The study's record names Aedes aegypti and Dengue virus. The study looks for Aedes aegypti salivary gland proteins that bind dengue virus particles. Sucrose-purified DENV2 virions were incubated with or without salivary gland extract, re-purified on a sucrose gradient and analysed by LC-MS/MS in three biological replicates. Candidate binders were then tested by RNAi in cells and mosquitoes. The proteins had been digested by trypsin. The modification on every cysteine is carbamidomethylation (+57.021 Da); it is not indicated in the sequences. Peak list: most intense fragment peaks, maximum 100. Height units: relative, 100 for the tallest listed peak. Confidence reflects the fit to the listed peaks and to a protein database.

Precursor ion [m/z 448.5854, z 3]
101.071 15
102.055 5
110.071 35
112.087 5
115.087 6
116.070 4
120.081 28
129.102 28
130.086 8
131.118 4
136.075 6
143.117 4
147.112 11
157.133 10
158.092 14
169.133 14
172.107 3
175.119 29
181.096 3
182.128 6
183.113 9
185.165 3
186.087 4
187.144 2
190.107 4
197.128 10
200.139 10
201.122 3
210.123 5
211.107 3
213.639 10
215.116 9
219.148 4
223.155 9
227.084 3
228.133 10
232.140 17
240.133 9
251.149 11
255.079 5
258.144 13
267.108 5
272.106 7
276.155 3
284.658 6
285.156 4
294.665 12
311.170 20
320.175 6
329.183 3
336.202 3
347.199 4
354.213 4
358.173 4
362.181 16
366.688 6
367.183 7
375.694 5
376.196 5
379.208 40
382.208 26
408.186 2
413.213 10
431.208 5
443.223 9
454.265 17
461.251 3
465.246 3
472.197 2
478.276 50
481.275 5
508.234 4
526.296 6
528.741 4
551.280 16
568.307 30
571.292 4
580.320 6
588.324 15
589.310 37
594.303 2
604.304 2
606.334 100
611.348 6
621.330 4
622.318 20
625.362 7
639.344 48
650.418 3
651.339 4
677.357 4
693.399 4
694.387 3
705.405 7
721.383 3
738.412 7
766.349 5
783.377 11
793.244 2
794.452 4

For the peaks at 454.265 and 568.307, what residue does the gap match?
Spacing 114.042 -> asparagine (N), residue mass 114.043.

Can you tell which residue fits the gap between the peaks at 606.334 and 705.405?
The observed gap, 99.071, agrees with the residue mass of valine (V), 99.068.

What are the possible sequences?
KEPVNAVQVFGR, 99%

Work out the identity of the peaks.
101.071 Q immonium, 102.055 E immonium, 112.087 R-NH3 immonium, 120.081 F immonium, 158.092 y1-NH3, 169.133 internal PV-CO, 175.119 y1, 186.087 internal NA, 190.107 y3 2+, 197.128 internal PV, 200.139 internal VQ-CO, 215.116 y2-NH3, 228.133 internal VQ, 232.140 y2, 240.133 b2-H2O, 258.144 b2, 284.658 b5 2+, 285.156 internal VNA, 311.170 b6-H2O 2+, 320.175 b6 2+, 362.181 y3-NH3, 379.208 y3, 382.208 internal PVNA, 413.213 internal NAVQ, 454.265 b4, 461.251 y4-NH3, 478.276 y4, 481.275 internal PVNAV, 551.280 b5-NH3, 568.307 b5, 589.310 y5-NH3, 606.334 y5, 611.348 a6, 621.330 b6-H2O, 622.318 b6-NH3, 639.344 b6, 705.405 y6, 721.383 b7-NH3, 738.412 b7

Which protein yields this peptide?
Small ribosomal subunit protein uS9 (RpS16, P62251, Aedes aegypti), residues 6 to 17.

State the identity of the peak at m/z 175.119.
mz=175.119; ion=y1; description=the last residue (R), charge 1+

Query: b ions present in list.
b2, b4, b5, b6 and b7.